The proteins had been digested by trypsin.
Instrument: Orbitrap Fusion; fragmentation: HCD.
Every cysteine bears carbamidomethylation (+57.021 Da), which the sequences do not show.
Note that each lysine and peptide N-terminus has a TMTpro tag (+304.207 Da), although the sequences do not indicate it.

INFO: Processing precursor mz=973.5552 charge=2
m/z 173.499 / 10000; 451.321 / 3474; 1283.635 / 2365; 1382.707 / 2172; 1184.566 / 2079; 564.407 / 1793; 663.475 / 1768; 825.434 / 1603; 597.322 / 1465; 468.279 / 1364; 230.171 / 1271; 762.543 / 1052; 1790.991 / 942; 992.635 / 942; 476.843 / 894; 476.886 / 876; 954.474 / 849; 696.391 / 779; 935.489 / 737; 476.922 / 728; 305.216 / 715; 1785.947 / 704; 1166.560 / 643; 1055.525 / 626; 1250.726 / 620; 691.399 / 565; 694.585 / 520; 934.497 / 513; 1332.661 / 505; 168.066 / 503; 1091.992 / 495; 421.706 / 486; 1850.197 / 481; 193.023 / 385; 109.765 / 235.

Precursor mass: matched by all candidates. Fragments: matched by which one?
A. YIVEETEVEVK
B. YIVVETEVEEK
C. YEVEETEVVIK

Choose C, YEVEETEVVIK. Matches among the b and y ions: 2 for A, 2 for B and 15 for C.

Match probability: 0.99
Peak annotations:
- y1+, 451.32
- b8+, 1283.64
- b9+, 1382.71
- b7+, 1184.57
- y2+, 564.41
- y3+, 663.48
- b4+, 825.43
- b2+, 597.32
- b1+, 468.28
- y4+, 762.54
- y6+, 992.64
- b5+, 954.47
- b3+, 696.39
- cleaved tag, 305.22
- b7-H2O+, 1166.56
- b6+, 1055.53
- y8+, 1250.73